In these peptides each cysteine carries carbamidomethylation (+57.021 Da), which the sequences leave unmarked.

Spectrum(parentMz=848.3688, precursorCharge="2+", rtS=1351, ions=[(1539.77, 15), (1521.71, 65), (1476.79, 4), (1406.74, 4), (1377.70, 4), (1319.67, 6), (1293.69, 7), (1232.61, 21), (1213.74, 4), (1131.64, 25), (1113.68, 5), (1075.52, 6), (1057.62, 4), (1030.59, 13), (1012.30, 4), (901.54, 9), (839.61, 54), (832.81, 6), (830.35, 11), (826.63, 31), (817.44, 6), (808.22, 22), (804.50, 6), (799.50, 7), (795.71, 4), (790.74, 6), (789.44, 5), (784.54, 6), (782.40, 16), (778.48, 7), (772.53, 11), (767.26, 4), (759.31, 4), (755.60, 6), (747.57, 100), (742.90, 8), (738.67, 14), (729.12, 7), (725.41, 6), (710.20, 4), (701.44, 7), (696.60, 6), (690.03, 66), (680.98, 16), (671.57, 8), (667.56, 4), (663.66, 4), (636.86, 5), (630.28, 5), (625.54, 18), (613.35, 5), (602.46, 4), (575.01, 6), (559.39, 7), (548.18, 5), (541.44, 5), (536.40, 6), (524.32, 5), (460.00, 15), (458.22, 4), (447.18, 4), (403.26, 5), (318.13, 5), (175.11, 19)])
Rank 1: SDDETTEETERIDR - 99%
Molecular formula: C65H106N20O33 | Mass error: -0.0 ppm | Bonds covered: 11 of 13 | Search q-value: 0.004 | Observed mass: 1694.723 Da | Order not fixed by the main ion series: S1-D2, T9-E10
Peak identities: 747.57 = y12(2+), 690.03 = y11(2+), 1521.71 = b13, 839.61 = precursor-H2O(2+), 1131.64 = y9-NH3, 1232.61 = y10-NH3, 175.11 = y1 or a2, 625.54 = y10(2+), 680.98 = y11-H2O(2+), 460.00 = y7(2+), 738.67 = y12-H2O(2+), 1030.59 = y8-NH3, 772.53 = y6-NH3, 901.54 = y7-NH3, 671.57 = y5-NH3, 778.48 = b7, 559.39 = y4, 1293.69 = b11, 575.01 = y9(2+), 318.13 = b3, 403.26 = y3, 548.18 = b5, 524.32 = y8(2+), 789.44 = y6, 541.44 = y4-H2O, 1476.79 = y12-NH3, 1406.74 = b12, 447.18 = b4

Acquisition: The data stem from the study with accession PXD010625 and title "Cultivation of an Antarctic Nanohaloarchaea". Sample details: run type: fraction series; organism: Candidatus Nanohaloarchaeum antarcticus with Halorubrum lacusprofundi (enrichment co-culture); material: cells (whole cell protein extract); extract: SDS-PAGE gel slice, in-gel trypsin digest; fraction: gel slice 52-95 kDa. Cleavage enzyme: trypsin. Note that the instrument was Orbitrap Fusion Lumos. Low-resolution MS/MS; allow 0.5 m/z on fragment masses.